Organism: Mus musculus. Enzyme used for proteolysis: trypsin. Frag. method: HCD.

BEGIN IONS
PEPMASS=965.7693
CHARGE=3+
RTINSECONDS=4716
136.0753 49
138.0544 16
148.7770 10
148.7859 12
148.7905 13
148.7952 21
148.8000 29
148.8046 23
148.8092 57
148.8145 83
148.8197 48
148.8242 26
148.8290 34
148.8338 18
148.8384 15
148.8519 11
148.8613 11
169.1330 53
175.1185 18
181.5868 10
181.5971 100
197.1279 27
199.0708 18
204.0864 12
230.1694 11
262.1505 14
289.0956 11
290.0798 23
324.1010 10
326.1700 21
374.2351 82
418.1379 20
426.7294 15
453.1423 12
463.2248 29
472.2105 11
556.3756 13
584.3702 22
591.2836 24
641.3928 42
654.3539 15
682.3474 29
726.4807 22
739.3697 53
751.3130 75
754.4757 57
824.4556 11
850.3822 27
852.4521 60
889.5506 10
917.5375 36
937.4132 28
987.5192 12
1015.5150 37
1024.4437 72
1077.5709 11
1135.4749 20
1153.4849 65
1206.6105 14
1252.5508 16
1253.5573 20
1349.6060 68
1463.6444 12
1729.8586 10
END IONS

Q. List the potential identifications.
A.
1. (+304.21)-S(+79.97)PLGLYC(+57.02)EQNPVESSVC(+57.02)QSNSR - 99%

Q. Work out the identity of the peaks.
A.
175.1185  y1
262.1505  y2
463.2248  y4
591.2836  y5
751.3130  y6
850.3822  y7
937.4132  y8
1024.4437  y9
1153.4849  y10
1252.5508  y11
1349.6060  y12
1463.6444  y13
472.2105  b1
682.3474  b3
739.3697  b4
852.4521  b5
1015.5150  b6
1135.4749  y10-H2O
584.3702  b3-H3PO4
641.3928  b4-H3PO4
754.4757  b5-H3PO4
917.5375  b6-H3PO4
1077.5709  b7-H3PO4
1206.6105  b8-H3PO4
654.3539  a3
824.4556  a5
987.5192  a6
169.1330  internal-PV-CO
197.1279  internal-PV
289.0956  internal-C(+57.02)Q
290.0798  internal-C(+57.02)E
324.1010  internal-YC(+57.02)
326.1700  internal-PVE
418.1379  internal-C(+57.02)EQ
453.1423  internal-YC(+57.02)E
136.0753  imm(Y)
1253.5573  y11 isotope

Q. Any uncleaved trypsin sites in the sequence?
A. No missed sites.

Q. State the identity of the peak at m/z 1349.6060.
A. m/z 1349.6060 represents y12, namely the last 12 residues (PVESSVCQSNSR), charge 1+.

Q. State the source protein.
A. Nuclear receptor coactivator 3 (Ncoa3, O09000), residues 562 to 583.